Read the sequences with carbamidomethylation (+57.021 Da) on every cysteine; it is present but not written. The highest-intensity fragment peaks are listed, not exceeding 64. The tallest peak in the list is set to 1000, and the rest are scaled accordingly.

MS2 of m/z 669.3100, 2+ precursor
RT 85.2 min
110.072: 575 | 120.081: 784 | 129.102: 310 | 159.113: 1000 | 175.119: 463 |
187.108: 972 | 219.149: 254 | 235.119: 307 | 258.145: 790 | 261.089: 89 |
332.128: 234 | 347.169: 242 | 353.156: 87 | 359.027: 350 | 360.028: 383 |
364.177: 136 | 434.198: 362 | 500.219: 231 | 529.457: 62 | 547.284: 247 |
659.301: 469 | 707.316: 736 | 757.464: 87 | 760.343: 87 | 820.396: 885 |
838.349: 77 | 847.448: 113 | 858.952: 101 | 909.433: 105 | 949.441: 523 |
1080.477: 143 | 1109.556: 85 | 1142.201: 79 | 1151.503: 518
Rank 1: SVAMEICLSGDR
Assignment confidence: 99%
Mods: only the fixed ones
Chemical formula: C53H92N16O20S2
Mass error: -4.5 ppm
Bonds covered: 9 of 11
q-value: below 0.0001
Protein match: Probable enoyl-CoA hydratase, mitochondrial (ech-7, Q9NEZ8)
Residues: 152-163
Organism: Caenorhabditis elegans
Ions assigned:
110.072: 575 <n/a> | 120.081: 784 <n/a> | 129.102: 310 <n/a> | 159.113: 1000 <a2> | 175.119: 463 <y1> |
187.108: 972 <b2> | 219.149: 254 <n/a> | 235.119: 307 <n/a> | 258.145: 790 <b3> | 261.089: 89 <ME internal> |
332.128: 234 <AME internal> | 347.169: 242 <y3> | 353.156: 87 <n/a> | 359.027: 350 <n/a> | 360.028: 383 <n/a> |
364.177: 136 <n/a> | 434.198: 362 <y4> | 500.219: 231 <b5-H2O> | 529.457: 62 <n/a> | 547.284: 247 <y5> |
659.301: 469 <n/a> | 707.316: 736 <y6> | 757.464: 87 <n/a> | 760.343: 87 <n/a> | 820.396: 885 <y7> |
838.349: 77 <n/a> | 847.448: 113 <n/a> | 858.952: 101 <n/a> | 909.433: 105 <n/a> | 949.441: 523 <y8> |
1080.477: 143 <y9> | 1109.556: 85 <n/a> | 1142.201: 79 <n/a> | 1151.503: 518 <n/a>

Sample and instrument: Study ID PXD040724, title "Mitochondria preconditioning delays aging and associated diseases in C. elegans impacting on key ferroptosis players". The sample under study is from Caenorhabditis elegans. Recorded for this sample: material: whole worms; extract: tryptic digest of worm lysate. The peptides come from proteins digested with trypsin. Data acquired on Q Exactive.